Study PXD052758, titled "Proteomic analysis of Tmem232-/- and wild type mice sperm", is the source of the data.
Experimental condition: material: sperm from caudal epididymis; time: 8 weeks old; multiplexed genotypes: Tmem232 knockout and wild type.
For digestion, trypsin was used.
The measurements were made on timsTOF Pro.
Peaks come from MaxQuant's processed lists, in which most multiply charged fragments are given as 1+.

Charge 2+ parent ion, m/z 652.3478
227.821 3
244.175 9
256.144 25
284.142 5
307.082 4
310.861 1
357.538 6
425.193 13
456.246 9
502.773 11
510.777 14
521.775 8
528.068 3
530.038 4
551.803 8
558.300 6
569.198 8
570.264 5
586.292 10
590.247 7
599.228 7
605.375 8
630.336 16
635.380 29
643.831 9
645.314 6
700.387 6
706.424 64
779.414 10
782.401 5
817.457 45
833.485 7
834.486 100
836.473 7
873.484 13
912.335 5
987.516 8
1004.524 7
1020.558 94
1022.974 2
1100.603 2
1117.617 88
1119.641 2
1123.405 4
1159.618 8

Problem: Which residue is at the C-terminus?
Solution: R = arginine.

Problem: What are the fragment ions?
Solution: 635.380 (y5), 706.424 (y6 +A), 834.486 (y7 +Q), 1020.558 (y8 +W), 510.777 (y8(2+)), 1117.617 (y9 +P), 284.142 (b2 +WP), 817.457 (y7-17), 1100.603 (y9-17), 256.144 (a2), 643.831 (precursor-17(2+)), 570.264 (int(PWQAS))

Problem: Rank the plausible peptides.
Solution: WPWQASLIFR (0.99)

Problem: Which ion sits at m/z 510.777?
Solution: The annotation at m/z 510.777 is y8(2+), which stands for the last 8 residues (WQASLIFR), charge 2+.

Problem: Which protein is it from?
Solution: Inactive serine protease 39 (Prss39, O70169), residues 79 to 88.

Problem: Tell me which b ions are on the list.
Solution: b2.

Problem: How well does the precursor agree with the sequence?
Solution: From the calculated m/z, 652.3509, an error of -4.8 ppm follows.